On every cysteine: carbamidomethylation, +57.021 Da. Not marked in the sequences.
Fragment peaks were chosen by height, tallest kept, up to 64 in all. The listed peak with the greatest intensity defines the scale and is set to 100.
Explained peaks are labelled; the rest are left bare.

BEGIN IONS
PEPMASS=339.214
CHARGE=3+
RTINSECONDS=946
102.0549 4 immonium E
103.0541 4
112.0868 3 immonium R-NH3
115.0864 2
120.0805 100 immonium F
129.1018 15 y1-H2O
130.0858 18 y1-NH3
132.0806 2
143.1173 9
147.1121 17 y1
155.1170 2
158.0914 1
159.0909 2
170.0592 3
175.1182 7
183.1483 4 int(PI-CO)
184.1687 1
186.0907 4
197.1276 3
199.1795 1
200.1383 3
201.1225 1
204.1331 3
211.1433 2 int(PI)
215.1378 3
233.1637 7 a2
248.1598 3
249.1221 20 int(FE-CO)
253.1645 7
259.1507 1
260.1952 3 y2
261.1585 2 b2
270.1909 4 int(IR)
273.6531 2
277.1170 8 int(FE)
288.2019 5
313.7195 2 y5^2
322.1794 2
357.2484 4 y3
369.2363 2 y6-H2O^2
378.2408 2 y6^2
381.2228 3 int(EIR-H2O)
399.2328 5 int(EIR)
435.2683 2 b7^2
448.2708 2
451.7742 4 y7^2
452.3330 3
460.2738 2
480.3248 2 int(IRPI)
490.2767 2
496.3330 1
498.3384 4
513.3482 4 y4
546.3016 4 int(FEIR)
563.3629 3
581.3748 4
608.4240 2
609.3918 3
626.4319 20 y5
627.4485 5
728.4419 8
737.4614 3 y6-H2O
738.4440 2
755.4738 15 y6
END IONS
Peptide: IFEIRPIK
Match probability: 0.99
Alternatives: none
Mods: none
Chemical formula: C49H82N12O11
Calculated mass: 1014.6226 Da
Matched intensity: 71%
Neutral mass: 1014.620 Da
Order not fixed by the main ion series: none

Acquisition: enzyme=trypsin. Tandem mass spectra were obtained on Q Exactive HF by means of HCD fragmentation.